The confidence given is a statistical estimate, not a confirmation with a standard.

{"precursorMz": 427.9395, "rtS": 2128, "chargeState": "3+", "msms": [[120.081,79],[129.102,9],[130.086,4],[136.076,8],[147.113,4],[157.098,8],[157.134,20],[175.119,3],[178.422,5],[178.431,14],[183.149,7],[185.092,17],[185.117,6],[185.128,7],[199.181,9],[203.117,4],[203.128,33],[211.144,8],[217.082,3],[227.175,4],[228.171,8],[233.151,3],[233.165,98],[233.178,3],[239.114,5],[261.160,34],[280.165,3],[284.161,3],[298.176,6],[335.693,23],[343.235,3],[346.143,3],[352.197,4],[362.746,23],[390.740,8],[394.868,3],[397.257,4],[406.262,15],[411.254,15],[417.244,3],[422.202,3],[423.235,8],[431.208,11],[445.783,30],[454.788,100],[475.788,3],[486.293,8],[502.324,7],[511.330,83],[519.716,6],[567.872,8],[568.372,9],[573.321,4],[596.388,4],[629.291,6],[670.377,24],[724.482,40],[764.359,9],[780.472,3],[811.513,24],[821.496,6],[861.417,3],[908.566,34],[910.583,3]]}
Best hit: FIIPSPKRPVK
Estimated probability: 99%
Lower-ranked matches: nothing close
Theoretical neutral mass: 1280.7969 Da | Intensity explained: 71% | Bonds covered: 7 of 10 | Species: Homo sapiens | Observed mass: 1280.797 Da | Order not shown by the fragments: P6-R8, P9-V10
Annotated peaks: 120.081 [imm. F], 129.102 [y1-H2O], 130.086 [y1-NH3], 147.113 [y1], 157.098 [int. PS-CO], 183.149 [int. IP-CO], 185.092 [int. PS], 199.181 [int. II-CO], 211.144 [int. IP], 227.175 [int. II], 228.171 [y2-H2O], 233.165 [a2], 261.160 [b2], 280.165 [int. IPS-H2O], 298.176 [int. IPS], 343.235 [y3], 362.746 [y6 2+], 397.257 [y7-H2O 2+], 406.262 [y7 2+], 445.783 [y8-H2O 2+], 454.788 [y8 2+], 502.324 [y9-H2O 2+], 511.330 [y9 2+], 567.872 [y10 2+], 568.372 [y10 2+ 13C], 724.482 [y6], 811.513 [y7], 908.566 [y8]

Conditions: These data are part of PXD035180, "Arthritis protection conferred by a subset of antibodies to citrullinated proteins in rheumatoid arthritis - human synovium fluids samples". Sampled organism(s): Homo sapiens. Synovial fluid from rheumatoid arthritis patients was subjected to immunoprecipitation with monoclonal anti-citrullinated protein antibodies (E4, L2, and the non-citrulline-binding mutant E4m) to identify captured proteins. Sample details: material: synovial fluid, immunoprecipitated; clinical group: rheumatoid arthritis. The protease here was trypsin. Instrument = Orbitrap Fusion Lumos; fragmentation = HCD.